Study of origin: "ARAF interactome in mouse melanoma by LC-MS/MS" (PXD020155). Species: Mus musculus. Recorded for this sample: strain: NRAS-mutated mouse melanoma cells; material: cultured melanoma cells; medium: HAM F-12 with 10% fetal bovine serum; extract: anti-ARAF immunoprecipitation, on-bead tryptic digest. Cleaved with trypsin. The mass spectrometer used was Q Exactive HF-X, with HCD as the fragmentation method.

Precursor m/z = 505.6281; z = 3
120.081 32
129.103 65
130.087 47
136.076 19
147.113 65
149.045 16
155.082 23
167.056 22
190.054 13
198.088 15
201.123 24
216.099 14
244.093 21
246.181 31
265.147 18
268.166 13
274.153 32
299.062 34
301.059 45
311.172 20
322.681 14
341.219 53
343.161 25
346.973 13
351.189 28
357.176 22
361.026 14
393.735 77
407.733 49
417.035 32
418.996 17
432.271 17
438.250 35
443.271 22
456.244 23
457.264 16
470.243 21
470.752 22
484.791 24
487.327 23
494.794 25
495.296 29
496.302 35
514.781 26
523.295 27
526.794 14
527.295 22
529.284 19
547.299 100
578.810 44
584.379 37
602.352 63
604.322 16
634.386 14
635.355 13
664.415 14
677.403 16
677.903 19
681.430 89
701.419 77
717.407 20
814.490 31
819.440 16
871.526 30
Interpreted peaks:
547.299	b(4)
701.419	y(6)
129.103	y(1)-H2O
147.113	y(1)
602.352	y(5)
341.219	QLV internal
407.733	b(7)++
130.087	y(1)-NH3
578.810	b(10)++
274.153	b(4)++
120.081	F immonium
246.181	y(2)
871.526	y(8)
351.189	b(6)++
514.781	b(9)++
343.161	VDQ internal
484.791	y(9)++
155.082	PG internal
456.244	LVDQ internal
487.327	y(4)
357.176	DQL internal
244.093	DQ internal
529.284	b(4)-H2O
265.147	b(4)-H2O++
432.271	b(3)
457.264	b(8)++
322.681	b(5)++
216.099	DQ-CO internal
268.166	PGL internal
635.355	b(11)++
Match: RFKDPGLVDQLVK - firm, 99%
Modified residues: none
Elemental formula: C69H115N19O19
Theoretical neutral mass: 1513.8617 Da
Matched intensity: 54%
Bonds covered: 10 of 12
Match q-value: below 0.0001
Protein: Serine--tRNA ligase, cytoplasmic (Sars1, P26638)
Protein positions: 26-38